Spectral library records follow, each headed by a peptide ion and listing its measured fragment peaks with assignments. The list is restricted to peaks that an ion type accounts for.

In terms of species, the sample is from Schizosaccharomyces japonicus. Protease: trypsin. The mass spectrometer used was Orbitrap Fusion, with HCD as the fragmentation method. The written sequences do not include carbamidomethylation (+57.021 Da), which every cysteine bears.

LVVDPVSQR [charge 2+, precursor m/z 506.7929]
185.164 31 a2
213.158 24 b2
293.667 12 y5 2+
312.227 3 b3
390.210 4 y3
427.252 3 b4
489.278 2 y4
569.306 4 y5-NH3
586.329 100 y5
684.331 2 y6-NH3
701.355 35 y6
783.399 2 y7-NH3
800.425 69 y7
899.490 3 y8
Probability: 0.99

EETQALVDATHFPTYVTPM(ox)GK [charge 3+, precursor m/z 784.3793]
230.113 17 int(TQ)
231.096 5 a2
241.081 10 b2-H2O
259.092 15 b2
301.150 6 int(TQA)
342.130 15 b3-H2O
360.140 5 b3
384.222 7 y4-CH4SO
425.178 5 int(DATH)
448.223 39 y4
470.188 29 b4-H2O
505.254 6 y9 2+
541.226 50 b5-H2O
549.270 28 y5
559.234 8 b5
578.794 5 y10 2+
647.320 11 y11 2+
648.337 9 y6
654.311 12 b6-H2O
698.348 6 y19 3+
733.362 13 y13 2+
733.863 13 y13 2+ 13C
758.875 8 y14-CH4SO 2+
790.874 55 y14 2+
808.410 22 y15-CH4SO 2+
811.397 7 y7
831.404 7 y15-H2O 2+
840.408 88 y15 2+
864.948 16 y16-CH4SO 2+
865.451 21 y16-CH4SO 2+ 13C
896.951 88 y16 2+
900.466 23 y17-CH4SO 2+
923.469 5 y17-H2O 2+
932.469 100 y17 2+
945.504 28 y9-CH4SO
987.978 17 y18-NH3 2+
996.493 19 y18 2+
1009.502 74 y9
1015.021 9 y19-CH4SO 2+
1047.019 25 y19 2+
1092.574 5 y10-CH4SO
1156.568 18 y10
Probability: 0.99

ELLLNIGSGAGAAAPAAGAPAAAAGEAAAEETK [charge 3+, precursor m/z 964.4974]
169.097 13 int(AP)
240.134 31 int(AAP)
297.155 21 int(PAAG)
311.173 11 int(AAAP)
356.218 11 b3
368.193 22 int(PAAGA)
377.204 5 y3
382.208 14 int(PAAAA)
439.233 15 int(PAAAAG)
506.244 12 y4
565.336 5 b5-H2O
566.323 7 b5-NH3
577.284 14 y5
583.345 12 b5
643.816 72 y14 2+
648.323 20 y6
678.417 11 b6-H2O
696.430 23 b6
719.358 18 y7
770.374 6 y18-NH3 2+
827.408 25 y19 2+
848.396 11 y8
905.421 71 y9
951.526 6 b10-NH3
968.533 8 b10
976.457 44 y10
1047.498 39 y11
1079.583 8 b12-NH3
1096.603 9 b12
1118.531 26 y12
1150.608 9 b13-NH3
1167.634 12 b13
1189.570 6 y13
1220.654 6 b14-H2O
1221.648 16 b14-NH3
1238.671 43 b14
1286.621 100 y14
1414.671 11 y16
Probability: 0.99

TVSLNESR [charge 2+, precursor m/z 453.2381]
173.128 46 a2
175.118 2 y1
201.124 12 b2
262.149 4 y2
288.157 3 b3
505.237 11 y4
618.320 6 y5
705.351 100 y6
Probability: 0.98

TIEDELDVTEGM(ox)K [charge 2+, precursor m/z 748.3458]
187.144 100 a2
215.139 35 b2
351.167 19 y3
374.120 8 int(EDE)
480.210 11 y4
570.240 7 b5-H2O
581.260 27 y5
588.251 9 b5
616.332 12 y6-CH4SO
680.329 25 y6
731.354 22 y7-CH4SO
795.355 35 y7
844.437 11 y8-CH4SO
908.440 27 y8
1152.516 21 y10
1153.519 22 y10 13C
1217.556 15 y11-CH4SO
1218.555 22 y11-CH4SO 13C
1281.544 33 y11
1282.554 41 y11 13C
Probability: 0.99